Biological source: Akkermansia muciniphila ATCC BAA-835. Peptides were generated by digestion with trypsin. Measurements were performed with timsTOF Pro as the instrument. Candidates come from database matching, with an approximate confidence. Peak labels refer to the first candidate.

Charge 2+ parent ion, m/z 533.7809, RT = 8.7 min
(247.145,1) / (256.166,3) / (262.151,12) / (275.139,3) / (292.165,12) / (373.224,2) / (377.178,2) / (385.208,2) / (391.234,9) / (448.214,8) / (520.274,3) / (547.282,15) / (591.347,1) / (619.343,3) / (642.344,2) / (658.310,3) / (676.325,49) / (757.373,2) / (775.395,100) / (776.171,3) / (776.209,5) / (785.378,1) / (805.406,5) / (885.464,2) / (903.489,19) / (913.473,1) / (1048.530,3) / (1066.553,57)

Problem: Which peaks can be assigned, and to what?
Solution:
y2+	262.151
y3+	377.178
y4+	448.214
y5+	547.282
y6+	676.325
y7+	775.395
y8+	903.489
b2+	292.165
b3+	391.234
b4+	520.274
b5+	619.343
b7+	805.406
y6-H2O+	658.310
b2-NH3+	275.139
b3-H2O+	373.224
a5+	591.347
precursor+	1066.553

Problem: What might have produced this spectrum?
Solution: YKVEVADSR (99%)

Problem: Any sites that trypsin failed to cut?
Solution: 1 missed, following K2.

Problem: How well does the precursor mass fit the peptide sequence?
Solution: m/z calculated: 533.7800. Resulting error: +1.7 ppm.

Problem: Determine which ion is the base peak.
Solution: Identity of m/z 775.395: y7+ - the last 7 residues (VEVADSR), charge 1+.